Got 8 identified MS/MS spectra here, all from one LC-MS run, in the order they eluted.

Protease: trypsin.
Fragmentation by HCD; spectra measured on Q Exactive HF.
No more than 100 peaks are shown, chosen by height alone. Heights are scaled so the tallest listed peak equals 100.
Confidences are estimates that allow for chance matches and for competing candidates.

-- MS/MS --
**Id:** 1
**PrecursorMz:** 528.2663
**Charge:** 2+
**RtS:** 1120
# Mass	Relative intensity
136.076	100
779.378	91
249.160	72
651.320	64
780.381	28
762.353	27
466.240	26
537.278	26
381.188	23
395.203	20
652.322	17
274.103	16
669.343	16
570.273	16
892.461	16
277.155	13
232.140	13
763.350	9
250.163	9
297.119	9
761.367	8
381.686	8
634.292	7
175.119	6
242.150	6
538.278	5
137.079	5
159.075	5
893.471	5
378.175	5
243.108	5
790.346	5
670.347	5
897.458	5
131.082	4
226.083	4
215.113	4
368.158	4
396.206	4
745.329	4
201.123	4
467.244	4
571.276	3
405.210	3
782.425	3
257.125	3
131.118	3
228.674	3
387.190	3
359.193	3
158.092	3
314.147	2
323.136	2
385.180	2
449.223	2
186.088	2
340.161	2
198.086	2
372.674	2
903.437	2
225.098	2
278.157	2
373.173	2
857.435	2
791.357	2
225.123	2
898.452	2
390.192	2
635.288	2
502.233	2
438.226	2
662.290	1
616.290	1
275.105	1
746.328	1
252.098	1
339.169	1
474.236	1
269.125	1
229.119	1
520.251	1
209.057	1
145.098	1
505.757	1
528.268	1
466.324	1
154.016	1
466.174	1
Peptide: YLQNAAYGR
Match confidence: 99%
Elemental formula: C47H70N14O14
Calculated mass: 1054.5196 Da
Error: -1.5 ppm
Backbone bonds with an ion: 8 of 8
Labelled peaks:
136.08  immonium Y
137.08  immonium Y M+1
158.09  y1-NH3
175.12  y1
186.09  internal-NA
215.11  y2-NH3
232.14  y2
242.15  internal-LQ
243.11  internal-QN
249.16  a2
250.16  a2 M+1
257.13  internal-NAA
277.16  b2
278.16  b2 M+1
314.15  internal-QNA
378.18  y3-NH3
385.18  internal-QNAA
390.19  y7++
395.20  y3
396.21  y3 M+1
405.21  b3
438.23  y8-NH3++
466.24  y4
467.24  y4 M+1
502.23  b4-NH3
520.25  y5-NH3
528.27  precursor++
537.28  y5
538.28  y5 M+1
634.29  y6-NH3
651.32  y6
652.32  y6 M+1
762.35  y7-NH3
763.35  y7-NH3 M+1
779.38  y7
780.38  y7 M+1
892.46  y8
893.47  y8 M+1

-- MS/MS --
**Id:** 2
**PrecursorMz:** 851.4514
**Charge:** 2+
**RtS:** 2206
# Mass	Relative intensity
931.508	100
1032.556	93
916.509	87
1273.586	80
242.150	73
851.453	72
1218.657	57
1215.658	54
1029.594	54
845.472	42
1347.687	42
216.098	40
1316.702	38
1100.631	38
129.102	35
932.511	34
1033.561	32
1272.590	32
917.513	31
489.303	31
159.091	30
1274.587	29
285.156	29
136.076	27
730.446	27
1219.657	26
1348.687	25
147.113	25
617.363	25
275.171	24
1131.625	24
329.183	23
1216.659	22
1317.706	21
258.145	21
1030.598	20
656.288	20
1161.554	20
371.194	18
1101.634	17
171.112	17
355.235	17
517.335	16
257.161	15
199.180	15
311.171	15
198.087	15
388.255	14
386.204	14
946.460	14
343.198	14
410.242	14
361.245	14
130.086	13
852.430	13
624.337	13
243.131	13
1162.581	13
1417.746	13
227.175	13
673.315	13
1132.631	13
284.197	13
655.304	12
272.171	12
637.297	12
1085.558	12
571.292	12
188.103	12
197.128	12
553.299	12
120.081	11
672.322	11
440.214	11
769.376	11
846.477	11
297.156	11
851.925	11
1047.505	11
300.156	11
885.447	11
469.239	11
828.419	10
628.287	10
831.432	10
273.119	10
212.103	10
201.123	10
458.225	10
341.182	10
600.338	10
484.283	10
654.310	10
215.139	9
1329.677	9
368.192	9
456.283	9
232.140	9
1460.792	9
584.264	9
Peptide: LGNTTDALADIQTIQK
Match confidence: 99%
Elemental formula: C72H124N20O27
Calculated mass: 1700.8945 Da
Error: -3.7 ppm
Backbone bonds with an ion: 14 of 15
Labelled peaks:
129.10  y1-H2O
130.09  y1-NH3
147.11  y1
171.11  b2
257.16  a3
258.15  y2-NH3
273.12  internal-GNT
275.17  y2
285.16  b3
300.16  internal-DAL
343.20  internal-IQT
368.19  b4-H2O
371.19  internal-DALA
386.20  b4
388.26  y3
456.28  internal-IQTI
458.23  internal-DIQT
469.24  b5-H2O
489.30  y4
584.26  b6-H2O
600.34  y5-NH3
617.36  y5
655.30  b7-H2O
656.29  b7-NH3
673.32  b7
730.45  y6
769.38  b8-NH3
845.47  y7
846.48  y7 M+1
851.45  precursor++
916.51  y8
917.51  y8 M+1
1029.59  y9
1030.60  y9 M+1
1100.63  y10
1101.63  y10 M+1
1215.66  y11
1216.66  y11 M+1
1316.70  y12
1317.71  y12 M+1
1417.75  y13

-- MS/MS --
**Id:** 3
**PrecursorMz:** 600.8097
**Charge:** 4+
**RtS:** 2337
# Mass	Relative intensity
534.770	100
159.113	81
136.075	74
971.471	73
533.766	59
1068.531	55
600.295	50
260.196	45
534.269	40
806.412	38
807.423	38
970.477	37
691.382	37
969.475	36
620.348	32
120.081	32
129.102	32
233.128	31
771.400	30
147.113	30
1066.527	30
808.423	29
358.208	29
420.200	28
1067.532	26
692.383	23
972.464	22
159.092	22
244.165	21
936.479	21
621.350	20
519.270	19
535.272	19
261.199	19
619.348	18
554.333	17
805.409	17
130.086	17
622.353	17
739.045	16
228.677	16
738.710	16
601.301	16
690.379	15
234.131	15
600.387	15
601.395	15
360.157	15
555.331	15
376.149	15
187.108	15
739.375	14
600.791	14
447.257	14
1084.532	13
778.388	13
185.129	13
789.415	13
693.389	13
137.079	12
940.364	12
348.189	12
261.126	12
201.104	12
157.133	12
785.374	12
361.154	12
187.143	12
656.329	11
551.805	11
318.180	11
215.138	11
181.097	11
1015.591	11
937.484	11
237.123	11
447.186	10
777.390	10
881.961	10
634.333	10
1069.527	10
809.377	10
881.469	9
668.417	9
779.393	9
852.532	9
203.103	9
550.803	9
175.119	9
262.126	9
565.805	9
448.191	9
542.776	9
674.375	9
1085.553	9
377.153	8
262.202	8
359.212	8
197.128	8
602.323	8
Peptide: SVDSIHKELGHILWEHVGMGR
Match confidence: 90%
Elemental formula: C106H166N32O30S
Calculated mass: 2399.2168 Da
Error: -3.0 ppm
Backbone bonds with an ion: 8 of 20
Labelled peaks:
159.09  immonium W
159.11  a2
175.12  y1
187.11  b2
420.20  y4
519.27  y5
533.77  y9-H2O++
534.27  y9-H2O++ M+1
542.78  y9++
656.33  y6
738.71  y19+++
739.05  y19+++ M+1
739.38  y19+++ M+2
785.37  y7
881.47  y15++
1066.53  y9-H2O
1067.53  y9-H2O M+1
1084.53  y9

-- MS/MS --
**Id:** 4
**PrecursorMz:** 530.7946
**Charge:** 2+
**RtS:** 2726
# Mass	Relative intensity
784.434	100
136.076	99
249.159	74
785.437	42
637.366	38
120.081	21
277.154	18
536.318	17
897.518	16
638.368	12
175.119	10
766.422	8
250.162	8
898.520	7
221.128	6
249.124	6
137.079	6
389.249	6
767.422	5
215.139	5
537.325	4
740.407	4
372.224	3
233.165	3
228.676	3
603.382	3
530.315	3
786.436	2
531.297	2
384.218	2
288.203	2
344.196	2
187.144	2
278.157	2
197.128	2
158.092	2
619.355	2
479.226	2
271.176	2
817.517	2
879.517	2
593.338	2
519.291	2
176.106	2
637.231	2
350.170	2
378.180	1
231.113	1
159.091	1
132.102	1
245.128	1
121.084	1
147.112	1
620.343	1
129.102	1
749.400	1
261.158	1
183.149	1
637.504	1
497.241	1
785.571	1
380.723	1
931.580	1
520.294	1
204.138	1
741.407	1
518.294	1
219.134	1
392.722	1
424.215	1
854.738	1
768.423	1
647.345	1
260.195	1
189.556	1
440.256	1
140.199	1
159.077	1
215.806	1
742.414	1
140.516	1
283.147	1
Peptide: YLFTFTLR
Match confidence: 99%
Elemental formula: C53H77N11O12
Calculated mass: 1059.5753 Da
Error: -0.6 ppm
Backbone bonds with an ion: 7 of 7
Labelled peaks:
120.08  immonium F
121.08  immonium F M+1
136.08  immonium Y
137.08  immonium Y M+1
158.09  y1-NH3
175.12  y1
187.14  internal-TL-CO
197.13  internal-TL-H2O
215.14  internal-TL
221.13  internal-FT-CO
231.11  internal-FT-H2O
233.17  internal-LF-CO
249.12  internal-FT
249.16  a2
250.16  a2 M+1
261.16  internal-LF
271.18  y2-NH3
277.15  b2
278.16  b2 M+1
288.20  y2
350.17  internal-TFT
372.22  y3-NH3
389.25  y3
392.72  y6++
440.26  y7-H2O++
497.24  internal-FTFT
519.29  y4-NH3
520.29  y4-NH3 M+1
536.32  y4
537.33  y4 M+1
619.36  y5-H2O
620.34  y5-NH3
637.37  y5
638.37  y5 M+1
766.42  y6-H2O
767.42  y6-H2O M+1
768.42  y6-H2O M+2
784.43  y6
785.44  y6 M+1
786.44  y6 M+2
897.52  y7
898.52  y7 M+1

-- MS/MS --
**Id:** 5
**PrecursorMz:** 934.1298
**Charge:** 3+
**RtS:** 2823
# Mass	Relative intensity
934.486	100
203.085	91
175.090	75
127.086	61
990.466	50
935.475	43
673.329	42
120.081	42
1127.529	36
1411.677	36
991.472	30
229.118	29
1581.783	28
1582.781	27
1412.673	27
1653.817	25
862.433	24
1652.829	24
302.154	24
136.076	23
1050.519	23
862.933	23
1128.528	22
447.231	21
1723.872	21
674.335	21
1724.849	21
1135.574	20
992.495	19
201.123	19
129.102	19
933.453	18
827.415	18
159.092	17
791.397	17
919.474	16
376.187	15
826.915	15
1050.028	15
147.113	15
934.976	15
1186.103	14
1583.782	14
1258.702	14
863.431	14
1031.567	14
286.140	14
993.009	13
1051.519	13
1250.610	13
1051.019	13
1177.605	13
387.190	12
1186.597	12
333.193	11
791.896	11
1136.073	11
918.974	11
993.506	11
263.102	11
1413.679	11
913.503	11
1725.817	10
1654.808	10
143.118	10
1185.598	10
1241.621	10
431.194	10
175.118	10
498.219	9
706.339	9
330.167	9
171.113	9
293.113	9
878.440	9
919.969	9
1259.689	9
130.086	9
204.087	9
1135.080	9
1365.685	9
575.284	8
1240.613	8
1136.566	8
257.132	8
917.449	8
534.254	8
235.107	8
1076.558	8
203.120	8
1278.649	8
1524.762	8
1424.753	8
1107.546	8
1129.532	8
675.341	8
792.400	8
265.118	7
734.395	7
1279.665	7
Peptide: AMVETGIDFLAAGIGNIHGPYPENWK
Match confidence: 99%
Elemental formula: C128H190N32O37S
Calculated mass: 2799.3690 Da
Error: -0.5 ppm
Backbone bonds with an ion: 19 of 25
Labelled peaks:
120.08  immonium F
129.10  y1-H2O
130.09  y1-NH3
136.08  immonium Y
143.12  internal-GI-CO
147.11  y1
159.09  immonium W
171.11  internal-GI
175.09  a2
201.12  internal-VE-CO
203.09  b2
204.09  b2 M+1
229.12  internal-VE
235.11  internal-DF-CO
263.10  internal-DF
286.14  internal-GID
302.15  b3
330.17  internal-VET
333.19  y2
376.19  internal-IDF
387.19  internal-VETG
431.19  b4
447.23  y3
673.33  y5
674.34  y5 M+1
675.34  y5 M+2
706.34  y12++
791.40  y14++
791.90  y14++ M+1
792.40  y14++ M+2
826.92  y15++
827.42  y15++ M+1
862.43  y16++
862.93  y16++ M+1
863.43  y16++ M+2
918.97  y17++
919.47  y17++ M+1
919.97  y17++ M+2
990.47  y8
991.47  y8 M+1
992.50  y18++
1050.03  y19++
1127.53  y9
1128.53  y9 M+1
1129.53  y9 M+2
1135.08  y21++
1135.57  y21++ M+1
1136.07  y21++ M+2
1136.57  y21++ M+3
1185.60  y22++
1186.10  y22++ M+1
1186.60  y22++ M+2
1240.61  y10
1241.62  y23-NH3++
1411.68  y12
1412.67  y12 M+1
1413.68  y12 M+2
1524.76  y13
1581.78  y14
1582.78  y14 M+1
1583.78  y14 M+2
1652.83  y15
1723.87  y16

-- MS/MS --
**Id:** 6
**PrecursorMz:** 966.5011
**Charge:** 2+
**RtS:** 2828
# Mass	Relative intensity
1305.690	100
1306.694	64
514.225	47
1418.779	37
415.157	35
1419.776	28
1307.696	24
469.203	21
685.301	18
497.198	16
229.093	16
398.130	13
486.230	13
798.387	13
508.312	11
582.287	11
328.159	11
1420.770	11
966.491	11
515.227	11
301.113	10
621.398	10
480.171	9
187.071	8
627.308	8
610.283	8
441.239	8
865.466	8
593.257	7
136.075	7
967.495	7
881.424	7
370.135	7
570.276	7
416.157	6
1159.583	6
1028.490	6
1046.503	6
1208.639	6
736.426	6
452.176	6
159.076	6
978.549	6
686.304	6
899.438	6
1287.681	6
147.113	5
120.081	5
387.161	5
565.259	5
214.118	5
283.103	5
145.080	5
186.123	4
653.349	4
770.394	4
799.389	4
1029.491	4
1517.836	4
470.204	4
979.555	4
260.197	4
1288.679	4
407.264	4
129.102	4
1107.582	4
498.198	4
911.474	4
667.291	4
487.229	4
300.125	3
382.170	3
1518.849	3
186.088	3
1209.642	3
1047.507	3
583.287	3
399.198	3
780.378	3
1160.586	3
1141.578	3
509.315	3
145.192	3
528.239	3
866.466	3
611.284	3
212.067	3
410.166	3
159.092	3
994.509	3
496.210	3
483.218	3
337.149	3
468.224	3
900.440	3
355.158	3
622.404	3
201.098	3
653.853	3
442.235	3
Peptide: DANNVLPTEIEDITFLK
Match confidence: 99%
Elemental formula: C86H138N20O30
Calculated mass: 1930.9888 Da
Error: -0.6 ppm
Backbone bonds with an ion: 15 of 16
Labelled peaks:
120.08  immonium F
129.10  y1-H2O
147.11  y1
159.08  a2
186.09  internal-AN
186.12  internal-NV-CO
187.07  b2
201.10  internal-NN-CO
214.12  internal-NV
229.09  internal-NN
260.20  y2
283.10  b3-H2O
301.11  b3
328.16  internal-NNV
387.16  a4
398.13  b4-NH3
399.20  internal-ANNV
407.26  y3
415.16  b4
416.16  b4 M+1
486.23  a5
487.23  a5 M+1
496.21  b5-H2O
497.20  b5-NH3
498.20  b5-NH3 M+1
508.31  y4
509.32  y4 M+1
514.23  b5
515.23  b5 M+1
570.28  internal-PTEIE
610.28  b6-NH3
611.28  b6-NH3 M+1
621.40  y5
622.40  y5 M+1
627.31  b6
653.35  y11++
653.85  y11++ M+1
685.30  internal-PTEIED
686.30  internal-PTEIED M+1
736.43  y6
865.47  y7
866.47  y7 M+1
978.55  y8
979.56  y8 M+1
1107.58  y9
1208.64  y10
1209.64  y10 M+1
1287.68  y11-H2O
1288.68  y11-H2O M+1
1305.69  y11
1306.69  y11 M+1
1307.70  y11 M+2
1418.78  y12
1419.78  y12 M+1
1420.77  y12 M+2
1517.84  y13
1518.85  y13 M+1

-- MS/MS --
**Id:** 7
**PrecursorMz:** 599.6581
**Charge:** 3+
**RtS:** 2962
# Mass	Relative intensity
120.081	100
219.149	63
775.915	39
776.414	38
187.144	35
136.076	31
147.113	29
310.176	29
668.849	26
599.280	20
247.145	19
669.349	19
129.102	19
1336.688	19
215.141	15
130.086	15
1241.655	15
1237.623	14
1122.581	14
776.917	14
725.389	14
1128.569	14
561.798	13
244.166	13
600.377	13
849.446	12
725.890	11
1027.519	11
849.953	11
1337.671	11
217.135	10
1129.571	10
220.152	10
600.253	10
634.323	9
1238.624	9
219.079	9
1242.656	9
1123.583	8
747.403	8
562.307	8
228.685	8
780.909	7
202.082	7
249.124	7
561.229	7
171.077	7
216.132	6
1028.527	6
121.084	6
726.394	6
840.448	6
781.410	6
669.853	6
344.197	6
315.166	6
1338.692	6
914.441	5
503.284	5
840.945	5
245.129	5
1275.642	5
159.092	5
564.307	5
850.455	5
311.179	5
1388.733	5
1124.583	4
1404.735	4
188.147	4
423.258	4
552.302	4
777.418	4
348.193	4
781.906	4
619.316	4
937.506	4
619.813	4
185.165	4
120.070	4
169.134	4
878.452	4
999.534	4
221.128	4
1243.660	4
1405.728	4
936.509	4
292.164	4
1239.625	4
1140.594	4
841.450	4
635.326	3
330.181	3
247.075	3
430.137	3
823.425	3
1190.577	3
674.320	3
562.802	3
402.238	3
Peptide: VFTIVDWLRDEIYK
Match confidence: 99%
Elemental formula: C86H129N19O23
Calculated mass: 1795.9509 Da
Error: +0.9 ppm
Backbone bonds with an ion: 12 of 13
Labelled peaks:
120.08  immonium F
121.08  immonium F M+1
129.10  y1-H2O
130.09  y1-NH3
136.08  immonium Y
147.11  y1
159.09  immonium W
219.15  a2
220.15  a2 M+1
221.13  internal-FT-CO
247.15  b2
249.12  internal-FT
292.16  y2-H2O
310.18  y2
311.18  y2 M+1
330.18  b3-H2O
348.19  b3
423.26  y3
552.30  y4
561.80  y8++
619.32  y9++
619.81  y9++ M+1
668.85  y10++
669.35  y10++ M+1
669.85  y10++ M+2
725.39  y11++
725.89  y11++ M+1
726.39  y11++ M+2
775.92  y12++
776.41  y12++ M+1
776.92  y12++ M+2
777.42  y12++ M+3
823.43  y6
840.45  y13-H2O++
840.95  y13-H2O++ M+1
841.45  y13-H2O++ M+2
849.45  y13++
849.95  y13++ M+1
850.46  y13++ M+2
936.51  y7
937.51  y7 M+1
1122.58  y8
1123.58  y8 M+1
1124.58  y8 M+2
1237.62  y9
1238.62  y9 M+1
1239.63  y9 M+2
1336.69  y10

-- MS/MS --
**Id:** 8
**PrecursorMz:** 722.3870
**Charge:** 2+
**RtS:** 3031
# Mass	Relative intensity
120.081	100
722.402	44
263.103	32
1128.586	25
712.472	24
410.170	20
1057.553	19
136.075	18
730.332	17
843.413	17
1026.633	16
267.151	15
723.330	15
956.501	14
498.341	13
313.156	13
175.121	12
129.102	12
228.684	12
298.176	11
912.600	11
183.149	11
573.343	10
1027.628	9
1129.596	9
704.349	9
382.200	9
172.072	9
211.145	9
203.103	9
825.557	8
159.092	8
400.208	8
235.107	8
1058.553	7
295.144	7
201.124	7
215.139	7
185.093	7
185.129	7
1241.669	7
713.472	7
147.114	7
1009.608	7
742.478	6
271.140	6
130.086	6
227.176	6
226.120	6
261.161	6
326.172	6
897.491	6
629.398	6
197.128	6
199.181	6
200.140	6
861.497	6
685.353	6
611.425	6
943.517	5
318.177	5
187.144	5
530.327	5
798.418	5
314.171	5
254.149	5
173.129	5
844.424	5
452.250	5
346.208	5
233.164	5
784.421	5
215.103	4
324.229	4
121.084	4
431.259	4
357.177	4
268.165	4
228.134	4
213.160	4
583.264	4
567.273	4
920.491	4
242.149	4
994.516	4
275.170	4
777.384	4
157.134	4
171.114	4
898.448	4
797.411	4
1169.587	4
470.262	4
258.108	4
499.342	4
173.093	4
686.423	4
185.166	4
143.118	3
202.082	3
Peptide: TTIATLLYNMFR
Match confidence: 99%
Elemental formula: C66H106N16O18S
Calculated mass: 1442.7592 Da
Error: +0.2 ppm
Backbone bonds with an ion: 8 of 11
Labelled peaks:
120.08  immonium F
121.08  immonium F M+1
136.08  immonium Y
175.12  y1
185.09  b2-H2O
203.10  b2
298.18  b3-H2O
470.26  b5-H2O
567.27  y4
730.33  y5
843.41  y6
956.50  y7
1057.55  y8
1058.55  y8 M+1
1128.59  y9
1129.60  y9 M+1
1241.67  y10